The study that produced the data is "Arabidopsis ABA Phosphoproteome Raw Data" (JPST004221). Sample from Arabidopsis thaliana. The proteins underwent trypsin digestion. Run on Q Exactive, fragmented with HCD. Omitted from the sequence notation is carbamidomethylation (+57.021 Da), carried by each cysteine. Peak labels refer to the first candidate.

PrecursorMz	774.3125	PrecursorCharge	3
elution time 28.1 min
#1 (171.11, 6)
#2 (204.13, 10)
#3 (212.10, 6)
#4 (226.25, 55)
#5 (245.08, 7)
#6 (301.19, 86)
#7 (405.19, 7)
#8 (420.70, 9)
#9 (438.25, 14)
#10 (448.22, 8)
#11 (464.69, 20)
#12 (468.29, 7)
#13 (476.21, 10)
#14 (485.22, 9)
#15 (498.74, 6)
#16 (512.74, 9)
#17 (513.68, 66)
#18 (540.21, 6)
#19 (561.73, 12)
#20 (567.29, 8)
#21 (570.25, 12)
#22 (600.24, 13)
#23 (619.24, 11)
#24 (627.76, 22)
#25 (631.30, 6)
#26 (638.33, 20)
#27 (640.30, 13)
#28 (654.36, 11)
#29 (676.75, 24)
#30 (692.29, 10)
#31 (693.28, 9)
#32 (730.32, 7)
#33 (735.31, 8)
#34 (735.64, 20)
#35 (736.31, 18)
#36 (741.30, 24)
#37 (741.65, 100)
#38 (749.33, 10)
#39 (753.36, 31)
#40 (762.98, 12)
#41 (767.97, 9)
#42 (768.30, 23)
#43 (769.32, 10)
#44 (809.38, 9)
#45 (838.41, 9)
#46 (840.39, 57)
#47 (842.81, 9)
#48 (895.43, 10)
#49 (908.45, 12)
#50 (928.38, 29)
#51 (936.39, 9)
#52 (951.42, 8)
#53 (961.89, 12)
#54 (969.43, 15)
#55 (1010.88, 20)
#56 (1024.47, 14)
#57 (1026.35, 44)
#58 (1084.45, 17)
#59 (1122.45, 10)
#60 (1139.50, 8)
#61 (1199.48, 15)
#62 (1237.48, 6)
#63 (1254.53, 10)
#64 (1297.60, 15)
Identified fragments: a2 at 171.11; y2 at 204.13; internal ED at 245.08; y3 at 301.19; y8++ at 420.70; y4 at 438.25; b9-H3PO4++ at 448.22; b4 at 468.29; y9-H2O++ at 476.21; y9++ at 485.22; b10-H3PO4++ at 512.74; b10++ at 561.73; y5 at 567.29; b11-H3PO4++ at 570.25; y11++ at 600.24; b11++ at 619.24; b12-H3PO4++ at 627.76; y6 at 638.33; b6 at 654.36; b12++ at 676.75; b13-H3PO4++ at 692.29; y13++ at 693.28; p-H3PO4+++ at 741.65; y7 at 753.36; p-H2O+++ at 768.30; b8-H3PO4 at 838.41; y8 at 840.39; y16-H3PO4++ at 842.81; b9-H3PO4 at 895.43; b8 at 936.39; y9-H2O at 951.42; b18-H3PO4++ at 961.89; y9 at 969.43; b18++ at 1010.88; b10-H3PO4 at 1024.47; y10 at 1084.45; b10 at 1122.45; b11-H3PO4 at 1139.50; y11 at 1199.48; b11 at 1237.48; b12-H3PO4 at 1254.53
Likeliest peptide: TPLRADS[Phospho]DGEDDESDAEHPGK
Estimated confidence: 95%
Next best: -
PTMs: phosphorylation on S7 | Calculated monoisotopic mass: 2319.9129 Da | Mass error: +1.2 ppm | Intensity explained: 63% | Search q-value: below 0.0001 | Measured neutral mass: 2319.916 Da | Stretches of unproven order: T1-R4, A5-D6, S7-D8, G9-E10, G20-K21